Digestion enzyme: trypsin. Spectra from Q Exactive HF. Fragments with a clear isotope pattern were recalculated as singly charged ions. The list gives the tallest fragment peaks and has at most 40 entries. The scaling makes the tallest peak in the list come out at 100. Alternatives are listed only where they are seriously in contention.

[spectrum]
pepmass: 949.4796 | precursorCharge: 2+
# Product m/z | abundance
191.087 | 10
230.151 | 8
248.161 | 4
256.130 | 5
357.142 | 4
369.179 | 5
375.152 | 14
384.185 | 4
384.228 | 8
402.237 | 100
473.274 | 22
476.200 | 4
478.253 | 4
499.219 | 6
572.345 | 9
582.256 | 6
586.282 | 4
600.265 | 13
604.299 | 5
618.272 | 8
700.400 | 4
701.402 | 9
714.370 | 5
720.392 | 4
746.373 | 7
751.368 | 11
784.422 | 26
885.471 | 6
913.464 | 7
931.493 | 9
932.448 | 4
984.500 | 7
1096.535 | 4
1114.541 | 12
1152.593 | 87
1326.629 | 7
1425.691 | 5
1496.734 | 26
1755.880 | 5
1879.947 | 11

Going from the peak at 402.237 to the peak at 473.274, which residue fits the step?
That is a gap of 71.037, so it matches alanine (A) (residue mass 71.037).

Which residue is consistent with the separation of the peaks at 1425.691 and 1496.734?
That is a gap of 71.043, so it matches alanine (A) (residue mass 71.037).

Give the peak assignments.
248.161 y2 +TK, 402.237 y4 +PG, 473.274 y5 +A, 572.345 y6 +V, 784.422 y8 +PD, 913.464 y9 +E, 984.500 y10 +A, 1152.593 y12 +PA, 1755.880 y18, 618.272 b7, 746.373 b8 +K, 1114.541 b12, 1326.629 b14 +PD, 1425.691 b15 +V, 1496.734 b16 +A, 230.151 y2-18, 384.228 y4-18, 384.185 b5-18, 499.219 b6-18, 600.265 b7-18, 1096.535 b12-18, 256.130 internal PGT, 369.179 internal PAAE, 375.152 internal TGTD

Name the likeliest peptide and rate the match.
AATGTDTKPAAEPDVAPGTK - firm, 99%

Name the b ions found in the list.
b7, b8, b12, b14, b15 and b16.

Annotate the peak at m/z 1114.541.
It is b12 at m/z 1114.541: the first 12 residues (AATGTDTKPAAE), charge 1+.

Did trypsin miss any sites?
Zero missed sites.

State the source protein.
D-alanyl-D-alanine carboxypeptidase DacF (dacF, A0ABY3Z4N3), residues 448 to 467.